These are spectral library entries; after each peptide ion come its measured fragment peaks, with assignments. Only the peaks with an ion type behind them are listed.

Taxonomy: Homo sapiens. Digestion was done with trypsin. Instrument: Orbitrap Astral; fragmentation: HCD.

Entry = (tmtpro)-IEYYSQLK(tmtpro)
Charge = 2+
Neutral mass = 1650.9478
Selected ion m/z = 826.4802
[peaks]
(305.21 | 91.3) (tag ion)
(390.30 | 12.2) (a1)
(414.17 | 10.6) (internal-YYS)
(418.30 | 34.8) (b1)
(451.32 | 100.0) (y1)
(519.34 | 21.1) (a2)
(547.34 | 93.0) (b2)
(564.41 | 24.6) (y2)
(682.41 | 25.3) (a3)
(710.40 | 40.5) (b3)
(779.49 | 29.7) (y4)
(817.97 | 16.9) (prec-NH3(2+))
(845.48 | 10.5) (a4)
(873.47 | 21.8) (b4)
(960.50 | 21.4) (b5)
(1070.55 | 34.1) (b6-H2O)
(1088.56 | 35.6) (b6)
(1201.64 | 22.6) (b7)
(1234.66 | 10.6) (y7)
Estimated confidence: firm